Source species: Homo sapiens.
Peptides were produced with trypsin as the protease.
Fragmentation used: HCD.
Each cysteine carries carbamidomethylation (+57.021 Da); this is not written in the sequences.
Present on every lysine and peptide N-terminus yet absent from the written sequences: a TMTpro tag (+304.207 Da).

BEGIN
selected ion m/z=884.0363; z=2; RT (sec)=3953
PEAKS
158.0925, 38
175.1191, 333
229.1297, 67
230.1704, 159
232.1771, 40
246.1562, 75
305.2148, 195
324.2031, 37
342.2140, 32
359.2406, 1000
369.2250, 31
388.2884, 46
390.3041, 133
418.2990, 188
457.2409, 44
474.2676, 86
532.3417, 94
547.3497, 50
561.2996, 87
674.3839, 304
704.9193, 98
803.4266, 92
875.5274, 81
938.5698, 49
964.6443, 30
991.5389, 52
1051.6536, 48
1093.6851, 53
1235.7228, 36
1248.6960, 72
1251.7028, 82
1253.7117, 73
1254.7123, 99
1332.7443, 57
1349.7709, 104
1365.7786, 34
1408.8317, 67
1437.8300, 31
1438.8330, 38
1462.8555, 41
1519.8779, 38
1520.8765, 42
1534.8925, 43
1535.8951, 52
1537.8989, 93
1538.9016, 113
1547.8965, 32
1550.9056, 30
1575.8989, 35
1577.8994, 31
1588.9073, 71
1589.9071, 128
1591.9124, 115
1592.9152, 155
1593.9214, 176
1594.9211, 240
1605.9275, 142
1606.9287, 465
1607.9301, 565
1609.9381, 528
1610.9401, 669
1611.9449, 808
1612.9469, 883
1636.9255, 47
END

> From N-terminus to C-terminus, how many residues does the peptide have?
Residue count: 10.

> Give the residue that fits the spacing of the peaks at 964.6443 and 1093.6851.
The gap is 129.0408, which matches glutamate (E), residue mass 129.0426.

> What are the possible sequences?
INKELSDLAR
P(correct): 0.99

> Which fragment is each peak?
359.2406  y3
175.1191  y1
674.3839  y6
305.2148  whole tag
418.2990  b1
390.3041  a1
1349.7709  y9
704.9193  b7++
532.3417  b2
803.4266  y7
561.2996  y5
474.2676  y4
875.5274  precursor-NH3++
246.1562  y2
1408.8317  b7
229.1297  y2-NH3
1332.7443  y9-NH3
1093.6851  b4
457.2409  y4-NH3
158.0925  y1-NH3
1235.7228  y8
342.2140  y3-NH3
964.6443  b3

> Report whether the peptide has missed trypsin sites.
It contains 1, located after K3.

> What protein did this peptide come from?
Ubiquitin-conjugating enzyme E2 D3 (UBE2D3, P61077), residues 6 to 15.